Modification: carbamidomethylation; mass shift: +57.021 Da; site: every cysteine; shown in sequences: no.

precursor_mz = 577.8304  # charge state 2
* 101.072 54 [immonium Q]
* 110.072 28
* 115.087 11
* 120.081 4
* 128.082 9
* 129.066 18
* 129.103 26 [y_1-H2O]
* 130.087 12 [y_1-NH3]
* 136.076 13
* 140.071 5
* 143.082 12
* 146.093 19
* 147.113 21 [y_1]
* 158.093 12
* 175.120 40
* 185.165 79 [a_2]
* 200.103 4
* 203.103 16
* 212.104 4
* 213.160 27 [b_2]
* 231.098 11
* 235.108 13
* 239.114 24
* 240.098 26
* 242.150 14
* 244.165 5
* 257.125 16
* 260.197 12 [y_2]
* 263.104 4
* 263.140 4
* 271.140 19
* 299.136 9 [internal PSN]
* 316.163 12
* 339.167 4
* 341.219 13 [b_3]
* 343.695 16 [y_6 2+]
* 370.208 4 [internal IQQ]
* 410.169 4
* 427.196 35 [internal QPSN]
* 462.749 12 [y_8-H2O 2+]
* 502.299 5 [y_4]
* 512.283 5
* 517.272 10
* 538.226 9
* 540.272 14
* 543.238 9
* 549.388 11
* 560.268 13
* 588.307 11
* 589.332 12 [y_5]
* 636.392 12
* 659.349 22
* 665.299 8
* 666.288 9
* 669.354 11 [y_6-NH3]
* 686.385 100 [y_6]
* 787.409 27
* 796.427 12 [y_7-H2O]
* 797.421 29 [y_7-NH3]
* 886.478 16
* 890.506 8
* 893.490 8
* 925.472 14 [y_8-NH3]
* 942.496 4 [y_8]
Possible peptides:
- VIQQPSNQIK, secure, 99%
Explained intensity: 48%
Species: Neurospora crassa

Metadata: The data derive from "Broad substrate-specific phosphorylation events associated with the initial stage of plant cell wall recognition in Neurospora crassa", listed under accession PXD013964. Sampled organism(s): Neurospora crassa. Sample details: strain: FGSC 2489; genotype: wild type; medium: Vogel's salts, pre-grown on 2% sucrose; treatment: D-xylose; dose: 2 mM; time: 2 minute. Protease used: trypsin. Which instrument? Q Exactive.